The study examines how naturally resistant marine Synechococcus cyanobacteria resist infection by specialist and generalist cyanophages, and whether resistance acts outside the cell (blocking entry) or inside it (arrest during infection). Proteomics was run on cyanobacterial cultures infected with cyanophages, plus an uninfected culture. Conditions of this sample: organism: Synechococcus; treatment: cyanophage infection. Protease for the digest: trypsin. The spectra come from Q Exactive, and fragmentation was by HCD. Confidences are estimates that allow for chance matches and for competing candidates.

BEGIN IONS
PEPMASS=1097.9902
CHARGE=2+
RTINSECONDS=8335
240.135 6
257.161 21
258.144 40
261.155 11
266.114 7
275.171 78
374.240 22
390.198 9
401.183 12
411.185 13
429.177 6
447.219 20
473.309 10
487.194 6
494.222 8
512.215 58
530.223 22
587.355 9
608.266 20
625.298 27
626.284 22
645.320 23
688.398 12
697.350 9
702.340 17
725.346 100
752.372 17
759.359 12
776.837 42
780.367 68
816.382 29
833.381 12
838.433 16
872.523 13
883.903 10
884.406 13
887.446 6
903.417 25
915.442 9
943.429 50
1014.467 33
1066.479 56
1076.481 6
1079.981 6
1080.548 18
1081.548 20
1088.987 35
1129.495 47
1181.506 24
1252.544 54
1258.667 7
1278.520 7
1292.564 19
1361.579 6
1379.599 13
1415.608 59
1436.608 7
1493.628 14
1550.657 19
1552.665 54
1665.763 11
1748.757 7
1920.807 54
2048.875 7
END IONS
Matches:
#1 (pyro)-QGPYTLHYADYSGGGPTGDQK | 99%
Modified residues: cyclisation to pyroglutamate on the N-terminus
Bonds covered: 17 of 20
Neutral mass: 2193.966 Da
Order not shown by the fragments: Q1-P3, P16-T17
What each peak is:
- 257.161: y2-H2O
- 258.144: y2-NH3
- 266.114: b3
- 275.171: y2
- 390.198: y3
- 401.183: a4
- 429.177: b4
- 447.219: y4
- 487.194: HYAD internal
- 512.215: b5-H2O
- 530.223: b5
- 625.298: b6-H2O
- 626.284: b6-NH3
- 645.320: y6
- 702.340: y7
- 752.372: a7
- 759.359: y8
- 776.837: y15++
- 780.367: b7
- 816.382: y9
- 833.381: y16++
- 883.903: y17++
- 884.406: y17++ isotope
- 903.417: y10
- 915.442: a8
- 943.429: b8
- 1014.467: b9
- 1066.479: y11
- 1088.987: p-H2O++
- 1129.495: b10
- 1181.506: y12
- 1252.544: y13
- 1292.564: b11
- 1361.579: b12-H2O
- 1379.599: b12
- 1415.608: y14
- 1436.608: b13
- 1493.628: b14
- 1550.657: b15
- 1552.665: y15
- 1665.763: y16
- 1748.757: b17
- 1920.807: b19
- 2048.875: b20